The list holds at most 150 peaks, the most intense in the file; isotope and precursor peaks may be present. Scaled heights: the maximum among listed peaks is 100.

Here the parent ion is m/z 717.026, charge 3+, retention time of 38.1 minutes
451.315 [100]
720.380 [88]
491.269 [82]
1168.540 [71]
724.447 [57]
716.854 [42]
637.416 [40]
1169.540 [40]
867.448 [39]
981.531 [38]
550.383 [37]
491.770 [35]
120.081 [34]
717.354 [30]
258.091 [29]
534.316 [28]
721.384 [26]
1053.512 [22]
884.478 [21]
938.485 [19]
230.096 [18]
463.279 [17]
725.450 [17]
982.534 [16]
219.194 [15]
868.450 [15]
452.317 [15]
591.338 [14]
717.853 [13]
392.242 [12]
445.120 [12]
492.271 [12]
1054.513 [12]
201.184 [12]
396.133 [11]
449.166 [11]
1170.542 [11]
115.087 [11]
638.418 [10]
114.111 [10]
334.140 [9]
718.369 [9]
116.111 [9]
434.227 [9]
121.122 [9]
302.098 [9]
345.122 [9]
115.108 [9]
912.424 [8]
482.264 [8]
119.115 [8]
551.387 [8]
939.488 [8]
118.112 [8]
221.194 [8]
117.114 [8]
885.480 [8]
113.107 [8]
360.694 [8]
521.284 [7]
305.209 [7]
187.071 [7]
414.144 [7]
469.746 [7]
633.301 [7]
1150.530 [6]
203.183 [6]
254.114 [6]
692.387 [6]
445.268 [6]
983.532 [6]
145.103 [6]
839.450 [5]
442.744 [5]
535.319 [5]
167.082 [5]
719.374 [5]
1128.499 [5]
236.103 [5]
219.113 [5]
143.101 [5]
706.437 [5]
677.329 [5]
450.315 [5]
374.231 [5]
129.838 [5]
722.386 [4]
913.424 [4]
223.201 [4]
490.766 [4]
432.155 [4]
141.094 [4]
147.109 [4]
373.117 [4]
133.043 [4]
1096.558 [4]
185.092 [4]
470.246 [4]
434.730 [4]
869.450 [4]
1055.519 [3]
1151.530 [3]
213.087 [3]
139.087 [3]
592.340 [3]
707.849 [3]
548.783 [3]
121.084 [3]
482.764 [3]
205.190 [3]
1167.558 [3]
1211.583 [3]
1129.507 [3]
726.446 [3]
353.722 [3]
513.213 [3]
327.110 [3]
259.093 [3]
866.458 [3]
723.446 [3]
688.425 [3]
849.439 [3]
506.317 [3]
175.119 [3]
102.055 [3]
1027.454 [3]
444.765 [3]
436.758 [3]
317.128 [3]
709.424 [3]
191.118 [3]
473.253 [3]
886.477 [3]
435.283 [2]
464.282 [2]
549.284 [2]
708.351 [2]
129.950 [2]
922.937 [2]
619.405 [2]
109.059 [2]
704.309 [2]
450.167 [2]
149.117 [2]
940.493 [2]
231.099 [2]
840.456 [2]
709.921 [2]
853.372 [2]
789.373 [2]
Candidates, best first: {"(+304.21)-SAAGEFADDPC(+57.02)SSVK(+304.21)": "confident, 99%"}
Molecular formula: C77[13C]14H145N23[15N]2O32S; Monoisotopic mass: 2148.0619 Da; Bonds covered: 14 of 14; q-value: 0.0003; Observed mass: 2148.056 Da; Order taken from the database: none
Matched peaks:
m/z 451.32: y1
m/z 550.38: y2
m/z 637.42: y3
m/z 724.45: y4
m/z 884.48: y5
m/z 442.74: y5++
m/z 981.53: y6
m/z 491.27: y6++
m/z 1096.56: y7
m/z 548.78: y7++
m/z 1211.58: y8
m/z 392.24: b1
m/z 463.28: b2
m/z 534.32: b3
m/z 591.34: b4
m/z 720.38: b5
m/z 867.45: b6
m/z 938.49: b7
m/z 1053.51: b8
m/z 1168.54: b9
m/z 619.41: y3-H2O
m/z 706.44: y4-H2O
m/z 353.72: y4-H2O++
m/z 434.23: y5-NH3++
m/z 482.26: y6-H2O++
m/z 633.30: y9-NH3++
m/z 445.27: b2-H2O
m/z 849.44: b6-H2O
m/z 1150.53: b9-H2O
m/z 435.28: a2
m/z 506.32: a3
m/z 692.39: a5
m/z 839.45: a6
m/z 185.09: internal-DP-CO
m/z 187.07: internal-GE
m/z 191.12: internal-FA-CO
m/z 213.09: internal-DP
m/z 219.11: internal-FA
m/z 230.10: internal-PC(+57.02)-CO
m/z 258.09: internal-PC(+57.02)
m/z 302.10: internal-ADD
m/z 327.11: internal-PC(+57.02)S-H2O
m/z 334.14: internal-GEF
m/z 345.12: internal-PC(+57.02)S
m/z 373.12: internal-DPC(+57.02)
m/z 432.16: internal-PC(+57.02)SS
m/z 449.17: internal-FADD
m/z 102.06: E immonium
m/z 133.04: C(cam) immonium
m/z 305.21: tag ion
m/z 113.11: reporter
m/z 114.11: reporter
m/z 115.11: reporter
m/z 116.11: reporter
m/z 117.11: reporter
m/z 118.11: reporter
m/z 119.12: reporter
m/z 121.12: reporter
m/z 231.10: internal-PC(+57.02)-CO M+1
m/z 259.09: internal-PC(+57.02) M+1
m/z 434.73: y5-NH3++ M+1
m/z 450.17: internal-FADD M+1
m/z 452.32: y1 M+1
m/z 464.28: b2 M+1
m/z 482.76: y6-H2O++ M+1
m/z 491.77: y6++ M+1
m/z 492.27: y6++ M+2
m/z 535.32: b3 M+1
m/z 549.28: y7++ M+1
m/z 551.39: y2 M+1
m/z 592.34: b4 M+1
m/z 638.42: y3 M+1
m/z 721.38: b5 M+1
m/z 722.39: b5 M+2
m/z 725.45: y4 M+1
m/z 726.45: y4 M+2
m/z 840.46: a6 M+1
m/z 868.45: b6 M+1
m/z 869.45: b6 M+2
m/z 885.48: y5 M+1
m/z 886.48: y5 M+2
m/z 939.49: b7 M+1
m/z 940.49: b7 M+2
m/z 982.53: y6 M+1
m/z 983.53: y6 M+2
m/z 1054.51: b8 M+1
m/z 1055.52: b8 M+2
m/z 1151.53: b9-H2O M+1
m/z 1169.54: b9 M+1
m/z 1170.54: b9 M+2

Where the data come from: The material is from Rattus rattus. The peptides result from digestion with trypsin. Acquisition details: instrument LTQ Orbitrap Velos, fragmentation HCD.